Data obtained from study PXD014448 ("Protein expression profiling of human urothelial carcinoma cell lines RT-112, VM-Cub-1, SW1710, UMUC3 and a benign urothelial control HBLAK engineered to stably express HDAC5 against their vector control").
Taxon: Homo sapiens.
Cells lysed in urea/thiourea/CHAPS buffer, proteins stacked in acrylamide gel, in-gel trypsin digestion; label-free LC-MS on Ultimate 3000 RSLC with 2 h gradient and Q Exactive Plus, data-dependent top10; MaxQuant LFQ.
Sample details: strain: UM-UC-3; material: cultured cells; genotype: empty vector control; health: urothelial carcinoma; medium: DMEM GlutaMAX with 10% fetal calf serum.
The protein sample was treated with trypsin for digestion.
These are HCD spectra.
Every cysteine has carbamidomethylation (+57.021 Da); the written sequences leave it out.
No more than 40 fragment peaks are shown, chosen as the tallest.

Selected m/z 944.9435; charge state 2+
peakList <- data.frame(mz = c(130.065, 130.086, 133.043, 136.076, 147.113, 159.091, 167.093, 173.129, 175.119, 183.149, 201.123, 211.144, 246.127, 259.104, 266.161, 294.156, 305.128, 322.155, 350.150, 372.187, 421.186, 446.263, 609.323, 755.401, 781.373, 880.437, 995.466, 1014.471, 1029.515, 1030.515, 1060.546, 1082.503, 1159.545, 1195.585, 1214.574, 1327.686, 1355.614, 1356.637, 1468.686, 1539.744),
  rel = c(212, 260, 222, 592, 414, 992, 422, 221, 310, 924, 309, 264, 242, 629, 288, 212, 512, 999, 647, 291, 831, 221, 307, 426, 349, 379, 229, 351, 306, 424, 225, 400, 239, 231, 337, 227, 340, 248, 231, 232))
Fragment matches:
ion	m/z
y1	147.113
y4	446.263
y5	609.323
y7	781.373
y8	880.437
y9	995.466
y10	1082.503
y11	1195.585
y12	1355.614
y13	1468.686
y14	1539.744
b2	350.150
b3	421.186
y1-NH3	130.086
a2	322.155
internal-LS-CO	173.129
internal-LS	201.123
immonium C(cam)	133.043
immonium Y	136.076
immonium W	159.091
Rank 1: WYAICLSDVGDYEGIK, very strong, 99%
Chemical formula: C86H125N19O27S
Calculated mass: 1887.8713 Da
Precursor mass error: +0.6 ppm
Matched intensity: 54%
Bond coverage: 11 of 15
Source protein: Regulator of microtubule dynamics protein 1 (RMDN1, Q96DB5)
Taxon: Homo sapiens
Neutral mass: 1887.872 Da